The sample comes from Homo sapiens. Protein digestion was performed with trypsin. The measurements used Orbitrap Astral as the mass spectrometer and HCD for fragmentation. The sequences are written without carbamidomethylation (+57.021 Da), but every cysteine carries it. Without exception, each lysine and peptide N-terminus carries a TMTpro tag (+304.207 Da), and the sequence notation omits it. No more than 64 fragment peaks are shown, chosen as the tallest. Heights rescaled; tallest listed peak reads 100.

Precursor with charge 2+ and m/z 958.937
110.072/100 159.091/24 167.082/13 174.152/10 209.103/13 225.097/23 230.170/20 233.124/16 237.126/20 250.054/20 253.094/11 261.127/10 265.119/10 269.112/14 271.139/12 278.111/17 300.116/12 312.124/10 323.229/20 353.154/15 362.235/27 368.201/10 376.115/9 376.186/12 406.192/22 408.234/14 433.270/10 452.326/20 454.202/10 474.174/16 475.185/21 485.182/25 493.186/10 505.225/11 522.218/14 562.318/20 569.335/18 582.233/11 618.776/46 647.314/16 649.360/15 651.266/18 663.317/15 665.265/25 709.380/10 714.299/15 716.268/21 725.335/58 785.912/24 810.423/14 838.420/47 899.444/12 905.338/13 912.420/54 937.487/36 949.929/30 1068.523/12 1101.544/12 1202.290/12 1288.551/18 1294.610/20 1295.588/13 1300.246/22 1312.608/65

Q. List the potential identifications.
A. QEFEVMEDHAGTYG (secure, 99%)

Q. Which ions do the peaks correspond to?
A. 433.270 b(1)+, 562.318 b(2)+, 709.380 b(3)+, 838.420 b(4)+, 937.487 b(5)+, 1068.523 b(6)+, 1312.608 b(8)+, 725.335 b(9)++, 1294.610 b(8)-H2O+, 1295.588 b(8)-NH3+, 912.420 b(13)-H2O++, 810.423 a(4)+, 949.929 p-H2O++, 376.115 MED internal, 376.186 FEV internal, 475.185 VMED internal, 505.225 EFEV internal, 110.072 immonium H

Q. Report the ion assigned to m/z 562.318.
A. m/z 562.318 corresponds to b(2)+, i.e. the first 2 residues (QE), charge 1+.

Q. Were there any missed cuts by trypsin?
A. No missed cleavages.